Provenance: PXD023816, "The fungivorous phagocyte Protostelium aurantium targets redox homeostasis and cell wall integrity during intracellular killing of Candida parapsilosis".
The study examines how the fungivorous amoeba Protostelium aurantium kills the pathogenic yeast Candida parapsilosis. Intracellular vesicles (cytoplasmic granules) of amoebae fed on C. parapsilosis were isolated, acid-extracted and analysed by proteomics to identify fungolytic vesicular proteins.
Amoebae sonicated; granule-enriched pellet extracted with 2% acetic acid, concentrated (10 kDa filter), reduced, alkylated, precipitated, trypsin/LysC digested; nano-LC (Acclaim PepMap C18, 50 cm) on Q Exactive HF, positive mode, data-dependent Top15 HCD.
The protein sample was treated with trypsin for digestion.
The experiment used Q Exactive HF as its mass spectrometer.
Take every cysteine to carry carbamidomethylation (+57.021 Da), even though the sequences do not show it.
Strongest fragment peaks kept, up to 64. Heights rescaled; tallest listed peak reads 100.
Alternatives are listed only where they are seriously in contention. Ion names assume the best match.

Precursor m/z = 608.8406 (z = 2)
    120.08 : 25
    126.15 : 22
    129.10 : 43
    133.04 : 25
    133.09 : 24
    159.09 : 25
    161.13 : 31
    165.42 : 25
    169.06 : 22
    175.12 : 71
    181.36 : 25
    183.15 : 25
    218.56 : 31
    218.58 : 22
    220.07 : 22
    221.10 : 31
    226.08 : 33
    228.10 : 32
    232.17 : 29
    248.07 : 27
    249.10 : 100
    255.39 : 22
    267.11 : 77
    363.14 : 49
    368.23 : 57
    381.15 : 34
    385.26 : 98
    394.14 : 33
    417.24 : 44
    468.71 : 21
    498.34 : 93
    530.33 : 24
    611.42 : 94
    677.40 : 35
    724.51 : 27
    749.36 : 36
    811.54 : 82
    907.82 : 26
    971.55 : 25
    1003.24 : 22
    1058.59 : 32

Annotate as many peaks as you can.
133.04 imm. C(cam)
175.12 y1
228.10 b3-H2O
368.23 y3-NH3
385.26 y3
498.34 y4
611.42 y5
724.51 y6
811.54 y7

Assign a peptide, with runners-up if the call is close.
GTSCSLLLPLR (near certain)

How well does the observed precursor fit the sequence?
A theoretical m/z of 608.8395 puts the error at +1.7 ppm.

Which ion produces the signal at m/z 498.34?
For m/z 498.34, the assignment is y4: the last 4 residues (LPLR), charge 1+.

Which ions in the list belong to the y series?
y1, y3, y4, y5, y6 and y7.

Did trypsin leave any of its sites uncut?
No, none.